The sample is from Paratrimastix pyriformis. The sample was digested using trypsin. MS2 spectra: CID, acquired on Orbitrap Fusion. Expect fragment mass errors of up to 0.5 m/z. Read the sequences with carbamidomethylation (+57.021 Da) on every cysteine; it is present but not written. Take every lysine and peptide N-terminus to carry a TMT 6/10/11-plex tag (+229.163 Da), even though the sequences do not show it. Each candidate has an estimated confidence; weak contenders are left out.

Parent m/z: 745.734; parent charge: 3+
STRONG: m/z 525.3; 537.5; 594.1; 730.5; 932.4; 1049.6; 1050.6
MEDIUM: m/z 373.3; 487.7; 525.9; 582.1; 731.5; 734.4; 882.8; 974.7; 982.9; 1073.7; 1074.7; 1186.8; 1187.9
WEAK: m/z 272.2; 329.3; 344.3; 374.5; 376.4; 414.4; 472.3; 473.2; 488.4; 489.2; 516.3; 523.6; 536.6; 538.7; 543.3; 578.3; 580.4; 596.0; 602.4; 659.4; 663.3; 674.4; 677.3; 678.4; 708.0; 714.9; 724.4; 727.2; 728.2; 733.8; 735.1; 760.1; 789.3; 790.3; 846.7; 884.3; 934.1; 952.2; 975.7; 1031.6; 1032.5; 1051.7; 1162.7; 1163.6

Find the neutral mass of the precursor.
2234.180 Da [(m/z − 1.00728) × 3].

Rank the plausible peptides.
LCVGAPFVIPYDMAVTPR, high

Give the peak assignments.
272.2  y2
373.3  y3
1049.6  y9
525.3  y9++
1162.7  y10
582.1  y10++
602.4  b3
659.4  b4
730.5  b5
974.7  b7
1073.7  b8
537.5  b8++
1186.8  b9
594.1  b9++
882.8  b14++
932.4  b15++
982.9  b16++
374.5  y3 isotope
731.5  b5 isotope
975.7  b7 isotope
1050.6  y9 isotope
1074.7  b8 isotope
1187.9  b9 isotope

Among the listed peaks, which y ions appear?
y2, y3, y9 and y10.

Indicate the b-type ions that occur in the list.
b3, b4, b5, b7, b8, b9, b14, b15 and b16.

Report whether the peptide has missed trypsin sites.
No, none.

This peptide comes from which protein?
5'-3' exoribonuclease 1 (PAPYR_3247, A0ABQ8UN46), residues 789 to 806.